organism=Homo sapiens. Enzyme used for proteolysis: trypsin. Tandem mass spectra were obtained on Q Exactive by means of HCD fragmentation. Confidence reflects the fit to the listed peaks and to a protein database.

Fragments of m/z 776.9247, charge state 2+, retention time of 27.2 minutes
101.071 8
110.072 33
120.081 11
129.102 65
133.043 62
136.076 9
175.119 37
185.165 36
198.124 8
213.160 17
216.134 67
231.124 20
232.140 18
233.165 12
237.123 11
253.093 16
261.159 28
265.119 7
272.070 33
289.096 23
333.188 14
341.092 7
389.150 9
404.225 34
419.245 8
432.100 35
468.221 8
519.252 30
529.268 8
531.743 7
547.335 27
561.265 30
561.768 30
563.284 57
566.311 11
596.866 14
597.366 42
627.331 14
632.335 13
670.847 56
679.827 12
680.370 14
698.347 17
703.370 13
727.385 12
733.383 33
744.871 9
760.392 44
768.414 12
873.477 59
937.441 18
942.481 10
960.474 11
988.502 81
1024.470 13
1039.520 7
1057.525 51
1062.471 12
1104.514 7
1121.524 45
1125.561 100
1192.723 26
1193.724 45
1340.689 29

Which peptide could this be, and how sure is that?
VISKHDLGHFMLR
How sure: very high, 99%

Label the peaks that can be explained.
| m/z | ion |
|---|---|
| 1125.561 | y9 |
| 988.502 | y8 |
| 216.134 | internal SK |
| 873.477 | y7 |
| 563.284 | y9^2+ |
| 670.847 | y11^2+ |
| 760.392 | y6 |
| 175.119 | y1 |
| 185.165 | a2 |
| 110.072 | imm(H) |
| 1340.689 | y11 |
| 547.335 | b5-H2O |
| 213.160 | b2 |
| 253.093 | internal HD |
| 680.370 | b6 |
| 627.331 | y10^2+ |
| 703.370 | y5 |
| 768.414 | prec-NH3^2+ |
| 727.385 | y12^2+ |
| 120.081 | imm(F) |
| 566.311 | y4 |
| 198.124 | internal SK-H2O |
| 419.245 | y3 |
| 468.221 | internal SKHD |

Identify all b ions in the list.
b2 and b6.

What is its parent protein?
Flavin reductase (NADPH) (BLVRB, P30043), residues 175 to 187.